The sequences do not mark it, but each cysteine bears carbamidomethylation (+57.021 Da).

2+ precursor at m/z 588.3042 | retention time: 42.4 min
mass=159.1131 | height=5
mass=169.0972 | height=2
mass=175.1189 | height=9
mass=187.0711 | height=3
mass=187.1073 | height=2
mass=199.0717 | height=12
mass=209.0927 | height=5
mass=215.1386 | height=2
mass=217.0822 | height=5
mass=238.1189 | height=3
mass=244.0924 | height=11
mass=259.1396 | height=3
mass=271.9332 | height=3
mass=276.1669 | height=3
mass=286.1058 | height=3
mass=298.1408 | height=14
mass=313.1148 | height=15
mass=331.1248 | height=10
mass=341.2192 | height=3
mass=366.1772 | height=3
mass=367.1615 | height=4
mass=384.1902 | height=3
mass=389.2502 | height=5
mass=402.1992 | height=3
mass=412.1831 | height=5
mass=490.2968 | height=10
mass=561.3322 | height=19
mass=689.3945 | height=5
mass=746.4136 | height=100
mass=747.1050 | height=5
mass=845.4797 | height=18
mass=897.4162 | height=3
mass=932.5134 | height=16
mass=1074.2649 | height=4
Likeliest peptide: GGESVGQATLTR
P(correct): 99%
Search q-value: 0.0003 | Measured neutral mass: 1174.594 Da
Fragment assignments:
- 159.1131: internal SV-CO
- 169.0972: internal SV-H2O
- 175.1189: y(1)
- 187.0711: internal GE
- 187.1073: internal SV
- 199.0717: internal ES-H2O
- 215.1386: internal TL
- 217.0822: internal ES
- 244.0924: b(3)
- 259.1396: y(2)-NH3
- 276.1669: y(2)
- 313.1148: b(4)-H2O
- 331.1248: b(4)
- 389.2502: y(3)
- 412.1831: b(5)-H2O
- 490.2968: y(4)
- 561.3322: y(5)
- 689.3945: y(6)
- 746.4136: y(7)
- 845.4797: y(8)
- 932.5134: y(9)

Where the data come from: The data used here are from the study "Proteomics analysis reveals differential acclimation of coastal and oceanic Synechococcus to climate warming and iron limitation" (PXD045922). Experimental condition: organism: Synechococcus sp; material: cells; medium: Aquil synthetic seawater. The digestion used trypsin. Data acquired on Q Exactive.